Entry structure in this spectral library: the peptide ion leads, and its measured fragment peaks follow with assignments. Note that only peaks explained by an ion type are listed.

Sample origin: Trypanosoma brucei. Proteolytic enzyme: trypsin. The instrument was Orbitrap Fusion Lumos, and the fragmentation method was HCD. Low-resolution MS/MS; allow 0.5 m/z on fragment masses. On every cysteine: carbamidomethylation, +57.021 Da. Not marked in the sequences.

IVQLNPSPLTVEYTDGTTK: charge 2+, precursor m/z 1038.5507
185.2 24 a(2)
213.2 22 b(2)
230.2 8 y(2)-H2O
341.3 88 b(3)
406.4 15 y(4)
454.3 18 b(4)
568.4 9 b(5)
605.3 9 y(6)-NH3
622.4 16 y(6)
724.4 8 a(7)
785.5 25 y(7)
786.5 13 y(7) M+1
914.5 27 y(8)
915.4 12 y(8) M+1
1013.6 14 y(9)
1114.6 14 y(10)
1115.7 11 y(10) M+1
1324.8 38 y(12)
1325.8 34 y(12) M+1
1411.8 15 y(13)
1508.9 100 y(14)
1509.8 81 y(14) M+1
1622.8 20 y(15)
1623.9 21 y(15) M+1
How sure: 0.99

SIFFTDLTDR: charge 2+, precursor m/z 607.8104
120.2 47 immonium F
158.2 3 y(1)-NH3
173.2 100 a(2)
175.2 23 y(1)
201.2 53 b(2)
272.2 11 y(2)-H2O
290.2 3 y(2)
320.2 14 a(3)
330.2 4 b(3)-H2O
348.2 7 b(3)
391.3 7 y(3)
504.3 27 y(4)
505.4 6 y(4) M+1
619.4 16 y(5)
620.3 4 y(5) M+1
702.4 2 y(6)-H2O
720.4 45 y(6)
721.4 14 y(6) M+1
849.5 4 y(7)-H2O
867.5 38 y(7)
868.5 16 y(7) M+1
996.6 3 y(8)-H2O
1014.6 48 y(8)
1015.6 27 y(8) M+1
How sure: 0.99

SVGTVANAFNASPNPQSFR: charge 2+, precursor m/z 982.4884
175.1 24 y(1)
187.1 22 b(2)
327.2 34 b(4)-H2O
345.2 20 b(4)
409.2 19 y(3)
426.3 28 b(5)-H2O
497.3 22 b(6)-H2O
617.4 13 y(5)-NH3
634.4 47 y(5)
635.4 13 y(5) M+1
683.5 13 b(8)-NH3
828.5 16 y(7)-NH3
845.5 99 y(7)
846.5 27 y(7) M+1
889.7 31 y(17)²⁺
915.6 11 y(8)-NH3
932.6 66 y(8)
933.5 21 y(8) M+1
973.8 21 parent-H2O²⁺
1003.5 49 y(9)
1004.5 12 y(9) M+1
1100.6 12 y(10)-NH3
1117.6 73 y(10)
1118.6 34 y(10) M+1
1264.7 94 y(11)
1265.7 53 y(11) M+1
1335.8 53 y(12)
1336.7 17 y(12) M+1
1432.8 13 y(13)-NH3
1449.8 72 y(13)
1450.8 39 y(13) M+1
1520.8 100 y(14)
1521.8 41 y(14) M+1
1619.8 15 y(15)
1777.8 14 y(17)
How sure: 0.99